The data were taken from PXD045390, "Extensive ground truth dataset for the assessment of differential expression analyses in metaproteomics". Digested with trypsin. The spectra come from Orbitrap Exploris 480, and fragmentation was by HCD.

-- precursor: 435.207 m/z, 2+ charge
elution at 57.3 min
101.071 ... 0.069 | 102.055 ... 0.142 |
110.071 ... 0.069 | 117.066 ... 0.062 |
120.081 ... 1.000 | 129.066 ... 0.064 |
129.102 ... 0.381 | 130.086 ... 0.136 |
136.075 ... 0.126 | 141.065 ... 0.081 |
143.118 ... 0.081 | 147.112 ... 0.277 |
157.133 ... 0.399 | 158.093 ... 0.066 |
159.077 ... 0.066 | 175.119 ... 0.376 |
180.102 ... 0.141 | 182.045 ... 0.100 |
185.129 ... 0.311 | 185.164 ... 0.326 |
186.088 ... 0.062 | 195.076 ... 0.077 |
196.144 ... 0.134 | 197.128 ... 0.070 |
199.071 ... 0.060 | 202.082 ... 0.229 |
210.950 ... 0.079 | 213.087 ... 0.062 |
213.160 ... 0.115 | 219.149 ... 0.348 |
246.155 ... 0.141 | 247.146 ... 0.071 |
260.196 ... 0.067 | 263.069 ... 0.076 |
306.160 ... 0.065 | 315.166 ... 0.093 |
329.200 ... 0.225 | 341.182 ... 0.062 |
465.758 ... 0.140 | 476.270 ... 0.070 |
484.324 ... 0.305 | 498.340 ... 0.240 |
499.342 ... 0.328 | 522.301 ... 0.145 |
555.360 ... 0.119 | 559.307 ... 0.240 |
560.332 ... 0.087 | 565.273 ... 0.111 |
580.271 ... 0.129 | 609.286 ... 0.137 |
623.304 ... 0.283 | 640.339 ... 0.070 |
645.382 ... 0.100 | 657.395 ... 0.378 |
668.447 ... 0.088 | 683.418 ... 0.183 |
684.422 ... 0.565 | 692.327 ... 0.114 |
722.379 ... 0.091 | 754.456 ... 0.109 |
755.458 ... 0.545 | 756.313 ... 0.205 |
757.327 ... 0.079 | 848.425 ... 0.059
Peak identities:
147.112: y1 +K
609.286: y5
756.313: y6 +M(ox)
129.102: y1-H2O
130.086: y1-NH3
692.327: y6-CH4SO
197.128: b2-CH4SO
102.055: E immonium
120.081: F immonium
Assignment: IM(ox)DEFAK
Confidence in the match: 0.95
Molecular formula: C38H60N8O13S
Calculated mass: 868.4001 Da
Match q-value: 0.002
Order taken from the database: D3-A6